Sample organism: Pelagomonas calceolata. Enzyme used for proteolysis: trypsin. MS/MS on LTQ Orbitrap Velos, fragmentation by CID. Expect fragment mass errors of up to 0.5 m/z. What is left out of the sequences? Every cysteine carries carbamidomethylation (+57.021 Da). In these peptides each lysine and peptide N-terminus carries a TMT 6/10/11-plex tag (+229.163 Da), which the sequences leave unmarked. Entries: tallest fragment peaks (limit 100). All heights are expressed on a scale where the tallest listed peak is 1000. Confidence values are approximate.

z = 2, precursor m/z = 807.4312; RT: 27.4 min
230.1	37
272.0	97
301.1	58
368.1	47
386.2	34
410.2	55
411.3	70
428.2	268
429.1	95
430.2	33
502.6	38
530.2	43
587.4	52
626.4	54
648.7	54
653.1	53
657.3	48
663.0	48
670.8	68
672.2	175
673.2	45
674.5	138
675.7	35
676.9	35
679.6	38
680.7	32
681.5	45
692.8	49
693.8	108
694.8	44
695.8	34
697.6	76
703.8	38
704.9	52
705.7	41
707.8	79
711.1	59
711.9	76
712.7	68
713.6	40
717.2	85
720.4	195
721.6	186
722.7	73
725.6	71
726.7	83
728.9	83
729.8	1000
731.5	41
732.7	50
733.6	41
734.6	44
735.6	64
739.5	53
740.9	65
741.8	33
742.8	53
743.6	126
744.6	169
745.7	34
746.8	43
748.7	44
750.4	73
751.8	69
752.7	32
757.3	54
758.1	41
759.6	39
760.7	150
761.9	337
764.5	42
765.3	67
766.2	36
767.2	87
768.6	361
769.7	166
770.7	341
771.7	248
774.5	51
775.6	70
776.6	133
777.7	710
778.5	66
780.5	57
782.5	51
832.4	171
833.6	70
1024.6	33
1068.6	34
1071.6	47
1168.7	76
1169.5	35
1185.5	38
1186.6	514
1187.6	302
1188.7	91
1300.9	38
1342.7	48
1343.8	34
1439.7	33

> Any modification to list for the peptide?
None to report.

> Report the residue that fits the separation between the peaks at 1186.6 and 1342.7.
The step is 156.1; arginine (R) has residue mass 156.1 and matches it.

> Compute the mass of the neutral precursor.
A neutral mass of 1612.848 Da follows from (m/z − 1.00728) × 2.

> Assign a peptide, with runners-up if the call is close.
AQTGSSAPAADRPR, 99%

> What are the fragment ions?
* 272.0 = y2+
* 428.2 = y3+
* 782.5 = y7+
* 1185.5 = y12+
* 301.1 = b1+
* 530.2 = b3+
* 587.4 = b4+
* 674.5 = b5+
* 832.4 = b7+
* 1071.6 = b10+
* 1186.6 = b11+
* 1342.7 = b12+
* 672.2 = b12++
* 1439.7 = b13+
* 720.4 = b13++
* 410.2 = y3-H2O+
* 765.3 = y7-NH3+
* 675.7 = b5+ isotope
* 766.2 = y7-NH3+ isotope
* 833.6 = b7+ isotope
* 1187.6 = b11+ isotope
* 1343.8 = b12+ isotope

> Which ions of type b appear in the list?
b1, b3, b4, b5, b7, b10, b11, b12 and b13.